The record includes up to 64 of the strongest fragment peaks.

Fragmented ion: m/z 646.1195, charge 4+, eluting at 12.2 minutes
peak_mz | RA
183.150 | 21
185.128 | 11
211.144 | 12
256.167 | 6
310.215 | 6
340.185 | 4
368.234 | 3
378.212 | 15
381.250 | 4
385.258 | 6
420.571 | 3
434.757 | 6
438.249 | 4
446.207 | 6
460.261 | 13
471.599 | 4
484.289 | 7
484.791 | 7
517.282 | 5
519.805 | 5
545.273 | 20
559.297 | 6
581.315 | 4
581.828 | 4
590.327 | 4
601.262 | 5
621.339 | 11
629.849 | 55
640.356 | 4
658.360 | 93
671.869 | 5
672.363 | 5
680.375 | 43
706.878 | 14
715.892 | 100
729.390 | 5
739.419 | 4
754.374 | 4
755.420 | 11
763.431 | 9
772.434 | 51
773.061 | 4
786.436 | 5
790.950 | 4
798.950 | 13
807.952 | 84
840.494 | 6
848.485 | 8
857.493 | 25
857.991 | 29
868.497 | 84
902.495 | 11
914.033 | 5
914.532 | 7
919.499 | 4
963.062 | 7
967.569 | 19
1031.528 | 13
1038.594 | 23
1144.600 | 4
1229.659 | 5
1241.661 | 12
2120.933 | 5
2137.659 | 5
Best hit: KCDVVLPLVAIATPIEYTRNPLR
Estimated probability: 0.99
Mods: none
Calculated monoisotopic mass: 2580.4462 Da
Precursor error: +1.1 ppm
Backbone bonds with an ion: 13 of 22
Protein: Bifunctional polymyxin resistance protein ArnA (arnA, Q8XDZ3)
Position in protein: 382-404
Observed mass: 2580.449 Da
Stretches of unproven order: K1-V4, I15-E16, Y17-N20, P21-R23
Annotated peaks:
715.892	y12^2
658.360	b6
868.497	b8
807.952	y14^2
629.849	y10^2
772.434	y13^2
680.375	y11^2
857.991	y15^2 M+1
857.493	y15^2
1038.594	b10
183.150	int. LP-CO
545.273	b5
967.569	b9
378.212	b7^2
706.878	y12-H2O^2
460.261	y7^2
1031.528	y8-NH3
798.950	y14-H2O^2
211.144	int. LP
1241.661	y10-NH3
185.128	int. AI
621.339	y10-NH3^2
755.420	b7
902.495	y7-NH3
763.431	y13-H2O^2
848.485	y15-H2O^2
914.532	y16^2 M+1
484.791	b9^2 M+1
484.289	b9^2
446.207	b4
256.167	int. AIA
310.215	int. VLP
385.258	y3
434.757	b8^2
914.033	y16^2
519.805	b10^2
517.282	a5
671.869	y11-NH3^2
340.185	int. PIE
1144.600	y9-NH3
739.419	y6-NH3
581.315	y9^2
919.499	y7
381.250	int. PLVA
640.356	b6-H2O
368.234	y3-NH3

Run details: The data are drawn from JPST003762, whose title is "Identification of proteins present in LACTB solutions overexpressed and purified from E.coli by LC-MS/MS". The sample derives from Escherichia coli. Cleaved with trypsin. Precursors were fragmented using HCD; instrument: Q Exactive.